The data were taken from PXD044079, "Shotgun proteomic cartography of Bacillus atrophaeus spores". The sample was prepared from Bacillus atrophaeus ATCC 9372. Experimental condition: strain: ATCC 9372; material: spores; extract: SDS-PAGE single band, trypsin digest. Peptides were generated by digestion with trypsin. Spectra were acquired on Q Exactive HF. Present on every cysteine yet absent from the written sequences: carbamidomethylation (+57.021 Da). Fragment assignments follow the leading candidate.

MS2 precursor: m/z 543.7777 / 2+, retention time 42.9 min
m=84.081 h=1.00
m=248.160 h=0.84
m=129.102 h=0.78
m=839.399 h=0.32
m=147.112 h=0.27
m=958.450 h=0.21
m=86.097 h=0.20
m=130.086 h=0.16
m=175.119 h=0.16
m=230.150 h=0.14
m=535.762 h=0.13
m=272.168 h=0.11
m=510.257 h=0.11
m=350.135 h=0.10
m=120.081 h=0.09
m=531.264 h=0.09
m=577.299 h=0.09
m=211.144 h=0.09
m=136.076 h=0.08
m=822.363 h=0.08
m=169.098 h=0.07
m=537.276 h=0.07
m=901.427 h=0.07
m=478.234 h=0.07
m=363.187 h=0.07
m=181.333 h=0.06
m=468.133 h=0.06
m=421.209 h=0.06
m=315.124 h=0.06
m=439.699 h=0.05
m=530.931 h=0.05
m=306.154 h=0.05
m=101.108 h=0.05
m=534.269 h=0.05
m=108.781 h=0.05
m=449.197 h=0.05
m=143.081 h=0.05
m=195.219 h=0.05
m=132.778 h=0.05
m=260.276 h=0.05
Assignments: y1 = 147.112 | y2 = 248.160 | y3 = 363.187 | y4 = 510.257 | y7 = 901.427 | y8 = 958.450 | b4 = 478.234 | b5 = 577.299 | b7 = 839.399 | y1-H2O = 129.102 | y1-NH3 = 130.086 | y2-H2O = 230.150 | b2-NH3 = 169.098 | b7-NH3 = 822.363 | a1 = 101.108 | internal GYE = 350.135 | K-NH3 immonium = 84.081 | F immonium = 120.081 | Y immonium = 136.076
Proposed peptides:
#1 KGYEVFDTK 99%
PTMs: none; Theoretical neutral mass: 1085.5393 Da; Mass error: +1.4 ppm; Share of listed intensity explained: 74%; Taxon: Bacillus atrophaeus; Precursor neutral mass: 1085.541 Da; Residues the ladder does not order: Y3-E4